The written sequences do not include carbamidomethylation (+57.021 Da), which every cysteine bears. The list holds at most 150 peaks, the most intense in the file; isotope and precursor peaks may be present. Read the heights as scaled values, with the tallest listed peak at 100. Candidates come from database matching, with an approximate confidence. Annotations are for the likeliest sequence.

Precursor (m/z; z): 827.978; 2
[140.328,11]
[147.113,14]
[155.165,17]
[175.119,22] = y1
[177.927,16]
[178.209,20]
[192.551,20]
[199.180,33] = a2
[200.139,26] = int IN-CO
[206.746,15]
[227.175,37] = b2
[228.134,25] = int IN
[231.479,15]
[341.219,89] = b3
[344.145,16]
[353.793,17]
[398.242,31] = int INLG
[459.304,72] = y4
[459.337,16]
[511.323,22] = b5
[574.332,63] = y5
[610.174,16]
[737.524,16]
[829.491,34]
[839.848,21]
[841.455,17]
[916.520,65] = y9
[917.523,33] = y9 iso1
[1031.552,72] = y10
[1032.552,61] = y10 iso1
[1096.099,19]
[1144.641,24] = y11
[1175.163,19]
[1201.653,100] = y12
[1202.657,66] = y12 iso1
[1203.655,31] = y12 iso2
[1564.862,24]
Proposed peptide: LINLGIDSGVVDGKVR (confidence 99%)
Modified residues: none | Chemical formula: C72H127N21O23 | Calculated mass: 1653.9414 Da | Bond coverage: 9 of 15 | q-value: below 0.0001 | Protein's organism: Flavobacterium johnsoniae | Neutral mass: 1653.941 Da | Order taken from the database: S8-V11, G13-V15

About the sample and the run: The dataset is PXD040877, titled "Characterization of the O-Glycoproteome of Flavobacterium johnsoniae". The sample originates from Flavobacterium johnsoniae UW101. Conditions of this sample: strain: UW101; extract: SDS-PAGE gel bands, trypsin digest. Digestion: trypsin. MS instrument: Orbitrap Fusion Lumos.